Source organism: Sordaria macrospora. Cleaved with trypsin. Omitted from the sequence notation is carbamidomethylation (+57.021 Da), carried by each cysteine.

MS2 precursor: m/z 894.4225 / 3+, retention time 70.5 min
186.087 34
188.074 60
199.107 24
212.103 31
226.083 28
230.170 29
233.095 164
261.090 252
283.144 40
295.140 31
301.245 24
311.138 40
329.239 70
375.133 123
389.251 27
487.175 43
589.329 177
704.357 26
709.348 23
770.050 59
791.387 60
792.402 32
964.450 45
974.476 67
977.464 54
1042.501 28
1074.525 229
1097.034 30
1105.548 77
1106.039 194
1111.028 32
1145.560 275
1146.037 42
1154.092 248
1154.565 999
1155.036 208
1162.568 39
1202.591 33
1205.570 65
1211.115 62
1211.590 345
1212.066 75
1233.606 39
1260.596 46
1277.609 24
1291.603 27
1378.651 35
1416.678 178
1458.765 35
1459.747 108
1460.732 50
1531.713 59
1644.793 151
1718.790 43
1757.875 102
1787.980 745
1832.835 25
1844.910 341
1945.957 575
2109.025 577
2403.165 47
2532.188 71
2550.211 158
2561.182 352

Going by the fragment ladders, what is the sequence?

Given a precursor m/z of 894.4225 and a charge of 3+, the neutral mass equals 2680.246 Da.

In the y series, reading runs from the C-terminus and begins at water plus a proton (19.018):
y? 389.251: +370.233 = an unassigned stretch
y? 589.329: +200.078 = maybe A + E; order not shown
y? 704.357: +115.028 = D
y? 791.387: +87.030 = S
y? 977.464: +186.077 = W
y? 1074.525: +97.061 = P
y? 1145.560: +71.035 = A
y? 1260.596: +115.036 = D
y? 1416.678: +156.082 = R
y? 1531.713: +115.035 = D
y? 1644.793: +113.080 = L/I
y? 1757.875: +113.082 = L/I
y? 1844.910: +87.035 = S
y? 1945.957: +101.047 = T
y? 2109.025: +163.068 = Y
y? 2550.211: +441.186 = an unassigned stretch
The gap from the last y ion to the whole peptide (MH+) is 131.04, which corresponds to M

b-ion ladder, read starting at the N-terminus, from a single proton (1.007):
b2 261.090: +260.083 = maybe E + M; order not shown
b3 375.133: +114.043 = N

From b 261.090, y 2550.211 and the neutral mass: 129.04 = E
From b 375.133, y 2109.025 and the neutral mass: 198.10 = maybe P + T; order not shown

So far the sequence reads MEN<198.10>YTSLLDRDAPWSD<200.078><370.233>, with masses in place of the unread parts. Leu and Ile weigh the same, so both are written L.

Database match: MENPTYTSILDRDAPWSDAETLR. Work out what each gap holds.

198.10: PT, 198.100 by calculation
200.078: AE, 200.080 by calculation
370.233: TLR, 370.233 by calculation
Its calculated mass is 2680.244 Da, and the precursor gives 2680.246.

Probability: 99%
Matched peaks: y3 at 389.25, y5 at 589.33, y6 at 704.36, y7 at 791.39, y8 at 977.46, y9 at 1074.53, y10 at 1145.56, y11 at 1260.60, y12 at 1416.68, y13 at 1531.71, y14 at 1644.79, y15 at 1757.88, y16 at 1844.91, y17 at 1945.96, y18 at 2109.03, y19++ at 1105.55, y22 at 2550.21, b2 at 261.09, b3 at 375.13, y19-NH3++ at 1097.03, y21-H2O at 2403.17, y22-H2O at 2532.19, a2 at 233.10, int PT at 199.11, int NP at 212.10